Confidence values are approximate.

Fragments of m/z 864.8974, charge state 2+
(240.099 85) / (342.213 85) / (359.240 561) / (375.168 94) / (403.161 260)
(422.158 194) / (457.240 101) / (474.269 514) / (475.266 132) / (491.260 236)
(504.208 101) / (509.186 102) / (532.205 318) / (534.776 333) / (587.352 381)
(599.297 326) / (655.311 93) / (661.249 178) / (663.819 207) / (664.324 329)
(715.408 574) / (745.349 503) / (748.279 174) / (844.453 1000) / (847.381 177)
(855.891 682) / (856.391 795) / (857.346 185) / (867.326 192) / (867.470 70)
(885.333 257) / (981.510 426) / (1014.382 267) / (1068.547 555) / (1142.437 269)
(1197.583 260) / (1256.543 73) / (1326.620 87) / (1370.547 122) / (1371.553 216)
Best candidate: [Gln->pyro-Glu]-QQYEESHEQIDALR
Assignment confidence: secure, 99%
Modified residues: cyclisation to pyroglutamate on the N-terminus; Mass error: +3.0 ppm; Bonds covered: 10 of 13; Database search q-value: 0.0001; Measured neutral mass: 1727.780 Da; Stretches of unproven order: Q1-Q2, A12-R14
Explained peaks: 240.099 [b(2)]; 342.213 [y(3)-NH3]; 359.240 [y(3)]; 375.168 [a(3)]; 403.161 [b(3)]; 422.158 [int YEE]; 457.240 [y(4)-NH3]; 474.269 [y(4)]; 491.260 [y(8)++]; 504.208 [a(4)]; 509.186 [int YEES]; 532.205 [b(4)]; 534.776 [y(9)++]; 587.352 [y(5)]; 599.297 [y(10)++]; 655.311 [y(11)-NH3++]; 661.249 [b(5)]; 663.819 [y(11)++]; 664.324 [y(11)++ 13C]; 715.408 [y(6)]; 745.349 [y(12)++]; 748.279 [b(6)]; 844.453 [y(7)]; 855.891 [precursor-H2O++]; 856.391 [precursor-NH3++]; 857.346 [a(7)]; 867.326 [b(7)-H2O]; 885.333 [b(7)]; 981.510 [y(8)]; 1014.382 [b(8)]; 1068.547 [y(9)]; 1142.437 [b(9)]; 1197.583 [y(10)]; 1326.620 [y(11)]; 1370.547 [b(11)]

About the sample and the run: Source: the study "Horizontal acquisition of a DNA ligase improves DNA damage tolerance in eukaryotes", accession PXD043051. The sample originates from Adineta vaga. Sample conditions: material: whole animal soluble protein extract. Digestion of the proteins employed trypsin. The mass spectrometer used for acquisition was timsTOF Pro.